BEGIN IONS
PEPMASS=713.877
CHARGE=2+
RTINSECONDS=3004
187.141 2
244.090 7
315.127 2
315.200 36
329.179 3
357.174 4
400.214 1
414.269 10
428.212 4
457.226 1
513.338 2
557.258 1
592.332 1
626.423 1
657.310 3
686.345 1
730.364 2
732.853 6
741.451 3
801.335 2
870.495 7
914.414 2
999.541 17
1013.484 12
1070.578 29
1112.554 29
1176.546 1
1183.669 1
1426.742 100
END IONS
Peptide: GGEIAEEDIVVPAK, 0.99
Mods: none
Formula: C62H103N15O23
Intensity explained: 92%
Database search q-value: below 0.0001
Protein: Large ribosomal subunit protein uL10 (rpl10, A0A1N5SI66)
Taxon: Cuniculiplasma divulgatum
Neutral mass: 1425.739 Da
Fragment annotation:
y3 315.200
y4 414.269
y5 513.338
y6 626.423
y7 741.451
y8 870.495
y9 999.541
y10 1070.578
y11 1183.669
y11^2 592.332
b3 244.090
b4 357.174
b5 428.212
b6 557.258
b8 801.335
b9 914.414
b10 1013.484
b11 1112.554
prec 1426.742

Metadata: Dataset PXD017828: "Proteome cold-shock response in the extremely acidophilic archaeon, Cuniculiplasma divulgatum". Sample: Cuniculiplasma divulgatum. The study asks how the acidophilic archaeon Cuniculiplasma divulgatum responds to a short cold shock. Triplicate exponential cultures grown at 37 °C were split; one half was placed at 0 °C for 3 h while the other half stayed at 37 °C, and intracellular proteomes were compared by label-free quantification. Recorded for this sample: strain: S5 (JCM 30642T); material: cells; medium: modified DSMZ medium 88. The digestion used trypsin.